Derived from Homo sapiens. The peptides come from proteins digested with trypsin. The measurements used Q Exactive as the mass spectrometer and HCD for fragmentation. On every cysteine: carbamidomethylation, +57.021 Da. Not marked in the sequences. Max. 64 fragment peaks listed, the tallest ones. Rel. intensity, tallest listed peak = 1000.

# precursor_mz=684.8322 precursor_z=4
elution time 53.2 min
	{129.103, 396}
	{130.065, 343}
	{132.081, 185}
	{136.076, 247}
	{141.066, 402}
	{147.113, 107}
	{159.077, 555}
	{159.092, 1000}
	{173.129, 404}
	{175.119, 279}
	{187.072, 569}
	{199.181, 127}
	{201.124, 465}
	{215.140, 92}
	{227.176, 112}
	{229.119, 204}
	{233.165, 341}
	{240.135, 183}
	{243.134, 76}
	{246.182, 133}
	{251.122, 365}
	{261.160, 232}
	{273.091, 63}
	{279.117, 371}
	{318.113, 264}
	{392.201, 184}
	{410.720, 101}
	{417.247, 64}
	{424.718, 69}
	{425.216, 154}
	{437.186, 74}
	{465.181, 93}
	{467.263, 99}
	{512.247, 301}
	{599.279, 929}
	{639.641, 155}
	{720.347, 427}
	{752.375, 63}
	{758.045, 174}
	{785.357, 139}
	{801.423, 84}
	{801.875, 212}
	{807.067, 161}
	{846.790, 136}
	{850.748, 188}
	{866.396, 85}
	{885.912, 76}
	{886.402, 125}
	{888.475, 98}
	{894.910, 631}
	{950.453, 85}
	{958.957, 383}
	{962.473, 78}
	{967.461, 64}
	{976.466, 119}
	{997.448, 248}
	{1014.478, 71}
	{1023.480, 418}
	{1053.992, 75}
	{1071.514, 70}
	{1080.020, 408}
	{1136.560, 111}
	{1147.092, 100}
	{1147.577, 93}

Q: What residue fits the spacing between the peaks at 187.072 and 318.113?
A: The match is methionine (M): gap 131.041, residue mass 131.040.

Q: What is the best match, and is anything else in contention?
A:
#1 GEMFILEKGEYPRWNTWSSSYR (99%)

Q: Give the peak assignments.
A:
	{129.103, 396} ?
	{130.065, 343} ?
	{132.081, 185} ?
	{136.076, 247} imm(Y)
	{141.066, 402} ?
	{147.113, 107} ?
	{159.077, 555} a2
	{159.092, 1000} imm(W)
	{173.129, 404} ?
	{175.119, 279} y1
	{187.072, 569} b2
	{199.181, 127} int. IL-CO
	{201.124, 465} ?
	{215.140, 92} int. LE-CO
	{227.176, 112} int. IL
	{229.119, 204} ?
	{233.165, 341} int. FI-CO
	{240.135, 183} ?
	{243.134, 76} int. LE
	{246.182, 133} ?
	{251.122, 365} int. MF-CO
	{261.160, 232} int. FI
	{273.091, 63} ?
	{279.117, 371} int. MF
	{318.113, 264} b3
	{392.201, 184} int. MFI
	{410.720, 101} ?
	{417.247, 64} ?
	{424.718, 69} ?
	{425.216, 154} y3
	{437.186, 74} a4
	{465.181, 93} b4
	{467.263, 99} ?
	{512.247, 301} y4
	{599.279, 929} y5
	{639.641, 155} y15+++
	{720.347, 427} y11++
	{752.375, 63} ?
	{758.045, 174} y18+++
	{785.357, 139} y6
	{801.423, 84} ?
	{801.875, 212} y12++
	{807.067, 161} y19+++
	{846.790, 136} ?
	{850.748, 188} y20+++
	{866.396, 85} y13++
	{885.912, 76} y14-H2O++
	{886.402, 125} y7
	{888.475, 98} ?
	{894.910, 631} y14++
	{950.453, 85} ?
	{958.957, 383} y15++
	{962.473, 78} ?
	{967.461, 64} b16-H2O++
	{976.466, 119} b16++
	{997.448, 248} ?
	{1014.478, 71} y16-H2O++
	{1023.480, 418} y16++
	{1053.992, 75} ?
	{1071.514, 70} y17-NH3++
	{1080.020, 408} y17++
	{1136.560, 111} y18++
	{1147.092, 100} ?
	{1147.577, 93} ?

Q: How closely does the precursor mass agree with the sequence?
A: The theoretical value, m/z 684.8273, yields a relative error of +7.1 ppm.

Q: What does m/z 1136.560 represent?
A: That peak, m/z 1136.560, is y18++: the last 18 residues (ILEKGEYPRWNTWSSSYR), charge 2+.

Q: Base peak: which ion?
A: m/z: 159.092 | Ion: imm(W) | Description: the immonium ion of tryptophan

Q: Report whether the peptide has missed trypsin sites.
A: The chain stayed uncut after K8 and R13, which makes 2.